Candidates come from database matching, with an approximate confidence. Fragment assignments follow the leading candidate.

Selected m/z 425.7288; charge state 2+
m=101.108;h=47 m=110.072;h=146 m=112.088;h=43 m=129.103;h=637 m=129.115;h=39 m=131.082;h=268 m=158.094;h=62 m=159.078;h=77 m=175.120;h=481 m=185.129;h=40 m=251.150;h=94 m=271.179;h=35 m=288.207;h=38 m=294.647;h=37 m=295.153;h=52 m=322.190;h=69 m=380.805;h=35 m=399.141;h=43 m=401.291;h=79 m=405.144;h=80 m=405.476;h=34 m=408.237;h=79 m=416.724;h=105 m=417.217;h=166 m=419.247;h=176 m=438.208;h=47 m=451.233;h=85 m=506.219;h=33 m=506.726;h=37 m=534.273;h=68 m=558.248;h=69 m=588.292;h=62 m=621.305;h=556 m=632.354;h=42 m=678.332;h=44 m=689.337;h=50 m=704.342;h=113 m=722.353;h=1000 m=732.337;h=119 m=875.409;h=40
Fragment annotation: y1 = 175.120, y2 = 288.207, y3 = 419.247, y4 = 534.273, y5 = 621.305, y6 = 722.353, y1-NH3 = 158.094, y2-NH3 = 271.179, y6-H2O = 704.342, a1 = 101.108, precursor-H2O++ = 416.724, precursor-NH3++ = 417.217, immonium R-NH3 = 112.088, immonium R = 129.115
Likeliest peptide: KTSDMLR
Conf.: firm, 99%
Chemical formula: C34H63N11O12S
Theoretical neutral mass: 849.4378 Da
Precursor mass error: +6.1 ppm
Intensity explained: 55%
Cleavages seen: 6 of 6
Protein: Chemotaxis protein (C3Y92_04050, A0A4P6HIS8)
Neutral mass: 849.443 Da

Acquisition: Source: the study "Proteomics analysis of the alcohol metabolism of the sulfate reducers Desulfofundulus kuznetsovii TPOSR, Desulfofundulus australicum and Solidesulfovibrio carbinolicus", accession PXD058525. Conditions of this sample: material: cells; genotype: wild type; treatment: electron donor: methanol; dose: 20 mM; medium: sulfate basal medium with cobalt and vitamin B12; time: mid-exponential phase. Peptides were produced with trypsin as the protease. Fragment spectra were generated by HCD and measured on Orbitrap Exploris 480.